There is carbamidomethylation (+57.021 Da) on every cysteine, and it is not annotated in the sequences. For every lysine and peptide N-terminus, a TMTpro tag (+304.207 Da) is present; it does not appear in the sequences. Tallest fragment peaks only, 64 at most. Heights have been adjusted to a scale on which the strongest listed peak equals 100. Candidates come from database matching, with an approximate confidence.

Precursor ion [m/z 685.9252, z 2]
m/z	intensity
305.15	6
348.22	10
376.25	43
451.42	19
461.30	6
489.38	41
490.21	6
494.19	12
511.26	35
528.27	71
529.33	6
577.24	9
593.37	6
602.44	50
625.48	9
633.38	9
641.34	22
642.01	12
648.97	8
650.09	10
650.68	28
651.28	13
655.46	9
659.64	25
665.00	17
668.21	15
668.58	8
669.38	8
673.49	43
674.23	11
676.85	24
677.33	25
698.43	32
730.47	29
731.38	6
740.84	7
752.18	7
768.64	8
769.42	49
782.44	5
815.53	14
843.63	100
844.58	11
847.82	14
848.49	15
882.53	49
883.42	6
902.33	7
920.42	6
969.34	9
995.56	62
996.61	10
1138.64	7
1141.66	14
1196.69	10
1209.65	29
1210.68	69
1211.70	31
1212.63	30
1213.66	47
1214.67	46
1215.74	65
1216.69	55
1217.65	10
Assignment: ALLAGIPQQR - 99%
Mods: only the fixed ones
Error: -0.6 ppm
Share of listed intensity explained: 50%
Backbone bonds with an ion: 7 of 9
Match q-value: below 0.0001
Species: Streptomyces formicae
Precursor neutral mass: 1369.836 Da
Annotated peaks:
m/z 528.27: y4
m/z 641.34: y5
m/z 698.43: y6
m/z 769.42: y7
m/z 882.53: y8
m/z 995.56: y9
m/z 376.25: b1
m/z 489.38: b2
m/z 602.44: b3
m/z 673.49: b4
m/z 730.47: b5
m/z 843.63: b6
m/z 1196.69: b9
m/z 511.26: y4-NH3
m/z 655.46: b4-H2O
m/z 348.22: a1
m/z 461.30: a2
m/z 815.53: a6
m/z 676.85: precursor-H2O(2+)
m/z 490.21: b2 iso1
m/z 529.33: y4 iso1
m/z 731.38: b5 iso1
m/z 844.58: b6 iso1
m/z 883.42: y8 iso1
m/z 996.61: y9 iso1

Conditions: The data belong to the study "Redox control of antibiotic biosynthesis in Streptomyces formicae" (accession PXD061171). The sample comes from Streptomyces formicae. Recorded for this sample: material: whole-cell biomass; medium: SFM agar; time: 5 days growth. Cleavage enzyme: trypsin. The instrument in this experiment was Orbitrap Eclipse; ions were fragmented by CID. Low-resolution MS/MS; allow 0.5 m/z on fragment masses.